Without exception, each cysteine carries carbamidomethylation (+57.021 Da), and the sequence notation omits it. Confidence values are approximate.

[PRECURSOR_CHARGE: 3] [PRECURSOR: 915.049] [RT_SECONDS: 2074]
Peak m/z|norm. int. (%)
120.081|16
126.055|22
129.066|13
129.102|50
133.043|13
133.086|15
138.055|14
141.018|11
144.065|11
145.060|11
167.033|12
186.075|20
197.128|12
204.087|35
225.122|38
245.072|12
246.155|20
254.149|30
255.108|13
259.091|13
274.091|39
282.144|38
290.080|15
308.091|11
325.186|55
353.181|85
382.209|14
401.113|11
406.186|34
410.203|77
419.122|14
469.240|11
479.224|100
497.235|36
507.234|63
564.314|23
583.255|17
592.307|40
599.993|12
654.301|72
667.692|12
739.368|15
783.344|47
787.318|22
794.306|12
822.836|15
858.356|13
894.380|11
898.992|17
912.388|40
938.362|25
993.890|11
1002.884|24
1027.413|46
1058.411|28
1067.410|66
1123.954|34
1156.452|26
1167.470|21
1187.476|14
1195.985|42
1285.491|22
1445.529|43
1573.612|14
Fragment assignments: 246.155 (y2 +RA); 406.186 (y3 +C); 507.234 (y4 +T); 654.301 (y5 +F); 783.344 (y6 +E); 912.388 (y7 +E); 1027.413 (y8 +D); 1156.452 (y9 +E); 1285.491 (y10 +E); 1445.529 (y11 +C); 1573.612 (y12 +K); 787.318 (y12++); 822.836 (y13++ +A); 858.356 (y14++ +A); 938.362 (y15++ +C); 1002.884 (y16++ +E); 1067.410 (y17++ +E); 1123.954 (y18++ +I); 1167.470 (y19++ +S); 1195.985 (y20++ +G); 225.122 (b2 +(-17.03)-QL); 282.144 (b3 +G); 353.181 (b4 +A); 410.203 (b5 +G); 497.235 (b6 +S); 739.368 (b8 +IE); 894.380 (y7-H2O); 993.890 (y16-H2O++); 1058.411 (y17-H2O++); 1187.476 (y20-NH3++); 479.224 (b6-H2O); 592.307 (b7-H2O); 197.128 (a2); 254.149 (a3); 325.186 (a4); 382.209 (a5); 469.240 (a6); 129.066 (int. GA); 145.060 (int. GS); 259.091 (int. EE); 290.080 (int. EC); 401.113 (int. EEC-H2O); 419.122 (int. EEC); 120.081 (immonium F); 133.043 (immonium C(cam))
Call: (-17.03)-QLGAGSIEECAAKCEEDEEFTCRA 99%
Intensity explained: 80%
Backbone bonds with an ion: 21 of 23
Order not shown by the fragments: Q1-L2, R23-A24

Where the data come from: The biological material was derived from Homo sapiens. Experimental condition: material: urine; clinical group: healthy; extract: endogenous peptide fraction (ultrafiltrate); fraction: fraction 6; method: LC-MS/MS, Q Exactive. The fragmentation method was HCD.